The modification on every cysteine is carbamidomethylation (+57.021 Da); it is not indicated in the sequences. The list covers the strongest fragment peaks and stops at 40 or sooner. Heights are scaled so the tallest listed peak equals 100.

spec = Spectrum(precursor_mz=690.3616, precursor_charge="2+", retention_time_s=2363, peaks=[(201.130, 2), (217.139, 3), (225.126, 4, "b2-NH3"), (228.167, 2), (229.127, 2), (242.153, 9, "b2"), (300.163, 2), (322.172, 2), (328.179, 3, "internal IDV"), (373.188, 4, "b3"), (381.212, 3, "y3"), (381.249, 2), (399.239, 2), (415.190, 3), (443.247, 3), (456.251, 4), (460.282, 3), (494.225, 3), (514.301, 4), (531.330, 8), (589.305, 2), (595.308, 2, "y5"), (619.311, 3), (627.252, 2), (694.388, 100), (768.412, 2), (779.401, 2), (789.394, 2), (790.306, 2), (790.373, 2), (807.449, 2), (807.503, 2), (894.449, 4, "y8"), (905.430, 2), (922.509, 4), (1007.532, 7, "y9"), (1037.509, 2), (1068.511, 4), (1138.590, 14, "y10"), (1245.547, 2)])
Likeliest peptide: IQMLDAIDVFSK (very strong)
Mods: none
Chemical formula: C62H102N14O19S
Monoisotopic mass: 1378.7166 Da
Precursor error: -5.8 ppm
Explained intensity: 22%
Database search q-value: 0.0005
Taxon: Corchorus olitorius
Measured neutral mass: 1378.709 Da

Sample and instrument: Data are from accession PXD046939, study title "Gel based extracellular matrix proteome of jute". The sample was taken from Corchorus olitorius. Sample conditions: strain: O-4; material: seedling. Proteins were cut into peptides with trypsin. Data acquired on TripleTOF 6600.